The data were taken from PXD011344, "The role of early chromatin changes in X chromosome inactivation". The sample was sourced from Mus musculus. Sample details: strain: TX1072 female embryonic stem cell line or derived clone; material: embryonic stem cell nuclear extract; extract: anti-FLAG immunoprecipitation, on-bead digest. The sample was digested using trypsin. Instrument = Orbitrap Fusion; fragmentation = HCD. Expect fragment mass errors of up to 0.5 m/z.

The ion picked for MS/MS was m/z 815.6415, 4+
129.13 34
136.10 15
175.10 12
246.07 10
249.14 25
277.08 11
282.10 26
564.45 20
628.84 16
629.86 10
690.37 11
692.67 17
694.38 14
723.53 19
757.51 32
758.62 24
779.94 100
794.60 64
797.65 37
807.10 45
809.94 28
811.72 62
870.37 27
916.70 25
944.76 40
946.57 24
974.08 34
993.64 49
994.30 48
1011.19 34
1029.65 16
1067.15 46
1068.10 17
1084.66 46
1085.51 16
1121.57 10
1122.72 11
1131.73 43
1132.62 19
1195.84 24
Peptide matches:
1. SGHFEQAIKEGEDMIAEEHFGSEKIRER - very strong, 99%
PTMs: none | Elemental formula: C139H215N41O48S | Calculated monoisotopic mass: 3258.5364 Da | Precursor error: +0.2 ppm | Explained intensity: 46% | Backbone bonds with an ion: 13 of 27 | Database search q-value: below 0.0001 | From protein: Spectrin beta chain, non-erythrocytic 1 (Sptbn1, Q62261) | Taxon: Mus musculus | Observed mass: 3258.537 Da
Peak annotations: 175.10 = y1, 282.10 = b3, 564.45 = b10(2+), 692.67 = y17(3+), 694.38 = y11(2+), 757.51 = b7, 794.60 = y13(2+), 797.65 = y20(3+), 870.37 = b8, 916.70 = y15(2+), 944.76 = y24(3+), 974.08 = y16(2+), 993.64 = y25(3+), 1067.15 = y18(2+), 1121.57 = y9, 1122.72 = y19-18(2+), 1131.73 = y19(2+), 1195.84 = y20(2+)